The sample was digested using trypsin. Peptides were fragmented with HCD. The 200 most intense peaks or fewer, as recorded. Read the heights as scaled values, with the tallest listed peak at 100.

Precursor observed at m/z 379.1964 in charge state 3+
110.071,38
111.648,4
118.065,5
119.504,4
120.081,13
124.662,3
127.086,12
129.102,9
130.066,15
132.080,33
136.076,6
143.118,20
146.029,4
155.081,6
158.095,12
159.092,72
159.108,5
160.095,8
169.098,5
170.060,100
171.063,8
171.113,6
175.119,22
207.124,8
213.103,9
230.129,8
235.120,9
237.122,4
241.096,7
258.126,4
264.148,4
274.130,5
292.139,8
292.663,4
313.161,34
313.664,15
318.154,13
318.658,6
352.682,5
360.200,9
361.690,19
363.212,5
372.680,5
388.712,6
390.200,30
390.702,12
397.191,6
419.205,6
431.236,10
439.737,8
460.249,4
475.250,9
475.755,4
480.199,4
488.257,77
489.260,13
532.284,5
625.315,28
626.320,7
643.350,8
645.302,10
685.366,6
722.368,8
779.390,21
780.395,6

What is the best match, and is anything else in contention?
WAVGPHGAGQR
Chance of being right: 99%

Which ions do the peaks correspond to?
110.07 (imm H); 127.09 (int. GP-CO); 143.12 (int. AV-CO); 155.08 (int. GP); 158.10 (y1-NH3); 159.09 (imm W); 160.10 (imm W 13C); 171.11 (int. AV); 175.12 (y1); 207.12 (int. PH-CO); 230.13 (a2); 235.12 (int. PH); 258.13 (b2); 292.14 (int. GPH); 313.16 (y6²⁺); 313.66 (y6²⁺ 13C); 360.20 (y3); 361.69 (y7²⁺); 390.20 (y8²⁺); 390.70 (y8²⁺ 13C); 431.24 (y4); 439.74 (y9²⁺); 475.25 (y10²⁺); 475.76 (y10²⁺ 13C); 488.26 (y5); 489.26 (y5 13C); 625.32 (y6); 626.32 (y6 13C); 722.37 (y7); 779.39 (y8); 780.40 (y8 13C)

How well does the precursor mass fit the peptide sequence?
Theoretical m/z 379.1967; mass error -0.8 ppm.

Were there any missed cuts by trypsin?
No missed sites.

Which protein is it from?
Ephrin type-B receptor 6 (EPHB6, O15197), residues 179 to 189.

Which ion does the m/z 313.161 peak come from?
The signal at m/z 313.161 corresponds to y6²⁺, namely the last 6 residues (HGAGQR), charge 2+.